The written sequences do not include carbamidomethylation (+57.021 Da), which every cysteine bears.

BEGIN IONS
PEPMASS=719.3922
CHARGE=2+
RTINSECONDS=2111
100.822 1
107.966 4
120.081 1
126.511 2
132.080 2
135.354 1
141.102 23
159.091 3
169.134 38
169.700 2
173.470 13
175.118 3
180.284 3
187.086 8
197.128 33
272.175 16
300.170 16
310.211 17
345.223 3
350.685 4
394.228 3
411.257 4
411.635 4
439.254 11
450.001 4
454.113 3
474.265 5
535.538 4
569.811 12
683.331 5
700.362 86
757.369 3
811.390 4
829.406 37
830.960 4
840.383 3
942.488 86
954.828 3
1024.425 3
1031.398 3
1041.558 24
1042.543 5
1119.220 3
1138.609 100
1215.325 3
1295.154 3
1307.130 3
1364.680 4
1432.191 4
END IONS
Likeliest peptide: LWPVLEPEEVAR
Est. probability: 99%
Modified residues: none
Elemental formula: C67H104N16O19
Monoisotopic mass: 1436.7664 Da
Intensity explained: 80%
Bonds covered: 8 of 11
Observed mass: 1436.770 Da
Order taken from the database: L1-W2, P7-E8, V10-A11
Fragment ions: 1138.609 = y10, 942.488 = y8, 700.362 = y6, 169.134 = internal PV-CO, 829.406 = y7, 197.128 = internal PV, 1041.558 = y9, 310.211 = internal PVL, 272.175 = a2, 300.170 = b2, 569.811 = y10²⁺, 439.254 = internal PVLE, 683.331 = y6-NH3, 474.265 = y4, 811.390 = y7-H2O, 350.685 = y6²⁺, 345.223 = y3, 159.091 = imm W, 175.118 = y1

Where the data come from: Derived from Mus musculus. Sample conditions: material: liver tissue; health: tumour-adjacent tissue. The proteins underwent trypsin digestion. MS instrument: Orbitrap Fusion | fragmentation: HCD.